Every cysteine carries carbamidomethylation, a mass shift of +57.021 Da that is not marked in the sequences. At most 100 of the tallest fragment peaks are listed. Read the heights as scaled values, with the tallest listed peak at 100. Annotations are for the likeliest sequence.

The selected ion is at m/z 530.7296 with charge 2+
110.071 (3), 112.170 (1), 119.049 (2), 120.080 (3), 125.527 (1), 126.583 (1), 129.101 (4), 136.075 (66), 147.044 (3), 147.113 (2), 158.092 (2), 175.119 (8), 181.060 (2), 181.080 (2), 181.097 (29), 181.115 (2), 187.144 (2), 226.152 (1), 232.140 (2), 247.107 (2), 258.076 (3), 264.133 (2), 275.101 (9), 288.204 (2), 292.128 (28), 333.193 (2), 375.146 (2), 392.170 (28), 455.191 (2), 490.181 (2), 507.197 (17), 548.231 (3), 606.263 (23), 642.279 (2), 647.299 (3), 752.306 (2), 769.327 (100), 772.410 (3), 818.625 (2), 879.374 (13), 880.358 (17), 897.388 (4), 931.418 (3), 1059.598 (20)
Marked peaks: 175.12 [y1] | 232.14 [y2] | 392.17 [y3] | 507.20 [y4] | 606.26 [y5] | 769.33 [y6] | 897.39 [y7] | 292.13 [b2] | 455.19 [b3] | 158.09 [y1-NH3] | 375.15 [y3-NH3] | 752.31 [y6-NH3] | 879.37 [y7-H2O] | 880.36 [y7-NH3] | 275.10 [b2-NH3] | 264.13 [a2] | 136.08 [imm. Y]
Proposed peptide: YQYVDCGR
Assignment confidence: high, 99%
Mods: only the fixed ones
Monoisotopic mass: 1059.4444 Da
Error: +0.3 ppm
Bond coverage: 7 of 7
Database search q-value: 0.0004
Neutral mass: 1059.445 Da

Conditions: Sample conditions: material: cells. The proteins were cleaved with trypsin. The mass spectrometer was Orbitrap Fusion Lumos.